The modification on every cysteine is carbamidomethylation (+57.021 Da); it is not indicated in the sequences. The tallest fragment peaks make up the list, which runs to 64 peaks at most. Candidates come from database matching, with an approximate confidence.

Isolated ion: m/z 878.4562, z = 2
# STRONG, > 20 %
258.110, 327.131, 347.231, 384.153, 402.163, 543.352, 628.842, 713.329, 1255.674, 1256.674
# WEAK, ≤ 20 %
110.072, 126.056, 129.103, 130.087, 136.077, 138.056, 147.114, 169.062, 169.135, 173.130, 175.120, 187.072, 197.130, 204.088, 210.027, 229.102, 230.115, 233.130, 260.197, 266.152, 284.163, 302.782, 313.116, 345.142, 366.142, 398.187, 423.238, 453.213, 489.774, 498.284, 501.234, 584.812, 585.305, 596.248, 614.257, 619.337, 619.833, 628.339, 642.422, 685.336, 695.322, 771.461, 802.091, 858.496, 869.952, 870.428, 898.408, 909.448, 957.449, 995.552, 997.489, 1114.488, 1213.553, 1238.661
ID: (+27.99)-SAASGVPYHSEVPVSLK
How sure: 90%
Lower-ranked matches: -
PTMs: formylation on the N-terminus; Share of listed intensity explained: 86%; Cleavages seen: 13 of 16; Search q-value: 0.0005; Taxon: Rattus norvegicus; Observed mass: 1754.898 Da
Fragment ions: 110.072 = imm. H, 129.103 = y1-H2O, 130.087 = y1-NH3, 136.077 = imm. Y, 147.114 = y1, 169.062 = b2-H2O, 169.135 = VP-CO internal, 187.072 = b2, 197.130 = VP internal, 230.115 = a3, 258.110 = b3, 260.197 = y2, 266.152 = PVS-H2O internal, 284.163 = PVS internal, 327.131 = b4-H2O, 345.142 = b4, 347.231 = y3, 384.153 = b5-H2O, 398.187 = PYH internal, 402.163 = b5, 453.213 = HSEV internal, 498.284 = y9++, 501.234 = b6, 543.352 = y5, 614.257 = PYHSE internal, 619.337 = y11-H2O++, 619.833 = y11-NH3++, 628.339 = y11++, 628.842 = y11++ isotope, 642.422 = y6, 713.329 = PYHSEV internal, 771.461 = y7, 858.496 = y8, 898.408 = b9, 995.552 = y9, 1114.488 = b11, 1213.553 = b12, 1255.674 = y11, 1256.674 = y11 isotope

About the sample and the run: Organisms in this study: Mus musculus and Rattus norvegicus. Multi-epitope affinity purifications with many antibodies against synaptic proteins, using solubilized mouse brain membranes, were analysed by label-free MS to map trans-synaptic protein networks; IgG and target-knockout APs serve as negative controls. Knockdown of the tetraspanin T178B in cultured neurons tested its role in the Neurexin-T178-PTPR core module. Proteins were cut into peptides with trypsin. Fragmentation used: HCD.